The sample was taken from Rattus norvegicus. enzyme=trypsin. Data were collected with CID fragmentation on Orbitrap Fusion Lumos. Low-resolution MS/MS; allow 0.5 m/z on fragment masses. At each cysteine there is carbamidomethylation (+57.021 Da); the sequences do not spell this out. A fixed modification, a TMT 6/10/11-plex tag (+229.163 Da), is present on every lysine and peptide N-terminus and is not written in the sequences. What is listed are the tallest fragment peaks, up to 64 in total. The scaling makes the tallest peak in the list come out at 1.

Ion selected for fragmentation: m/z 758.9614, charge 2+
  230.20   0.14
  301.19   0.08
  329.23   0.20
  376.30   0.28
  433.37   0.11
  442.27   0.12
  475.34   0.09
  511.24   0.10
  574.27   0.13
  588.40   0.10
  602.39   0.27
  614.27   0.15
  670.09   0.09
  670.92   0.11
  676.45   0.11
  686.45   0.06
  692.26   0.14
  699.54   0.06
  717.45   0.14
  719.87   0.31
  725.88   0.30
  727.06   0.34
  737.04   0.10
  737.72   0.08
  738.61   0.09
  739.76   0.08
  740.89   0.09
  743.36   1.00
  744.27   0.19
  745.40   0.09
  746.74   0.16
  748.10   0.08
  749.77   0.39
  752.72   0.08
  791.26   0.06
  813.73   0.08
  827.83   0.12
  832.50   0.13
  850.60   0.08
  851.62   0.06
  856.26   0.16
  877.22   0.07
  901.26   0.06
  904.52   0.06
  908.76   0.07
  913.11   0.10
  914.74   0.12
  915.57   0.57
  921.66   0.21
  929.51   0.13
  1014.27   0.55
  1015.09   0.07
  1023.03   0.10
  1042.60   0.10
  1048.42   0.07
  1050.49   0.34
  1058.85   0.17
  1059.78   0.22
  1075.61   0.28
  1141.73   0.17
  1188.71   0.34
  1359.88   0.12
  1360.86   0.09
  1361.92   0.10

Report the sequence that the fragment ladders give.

Neutral precursor mass: 1515.908 Da, from m/z 758.9614 at charge 2+.

Beginning at water plus a proton (19.018), read the y ions from the C-terminus:
y1 376.30: +357.28 = K(+229.16)
y2 475.34: +99.04 = V
y3 588.40: +113.06 = L/I
y4 717.45: +129.05 = E
y6 915.57: +198.12 = possibly P + T, or V + V (order not shown)
y7 1075.61: +160.04 = C(+57.02)
y8 1188.71: +113.10 = L/I
Step from the final y ion to the whole peptide (MH+): 328.21 = V with the terminal +229.16

b fragments, read from the N-terminus, starting with one proton (1.007):
b1 329.23: +328.22 = V with the terminal +229.16
b2 442.27: +113.04 = L/I
b3 602.39: +160.12 = C(+57.02)
b? 929.51: +327.12 = unidentified residues
b? 1042.60: +113.09 = L/I
b? 1141.73: +99.13 = V
Gap between the last b ion and the whole peptide (MH+, less water): 357.17 = K(+229.16)

The steps fix VLC[gap 198.12]ELVK, where a mass stands for residues that they leave open. L is written for L/I.

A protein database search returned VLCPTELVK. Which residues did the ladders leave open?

Gap 198.12 -> PT (198.100)
Its calculated mass is 1515.910 Da, and the precursor gives 1515.908.

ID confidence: 99%
Ions assigned:
301.19 → a1
329.23 → b1
376.30 → y1
442.27 → b2
475.34 → y2
574.27 → a3
588.40 → y3
602.39 → b3
717.45 → y4
749.77 → precursor-H2O²⁺
915.57 → y6
929.51 → b6
1042.60 → b7
1075.61 → y7
1141.73 → b8
1188.71 → y8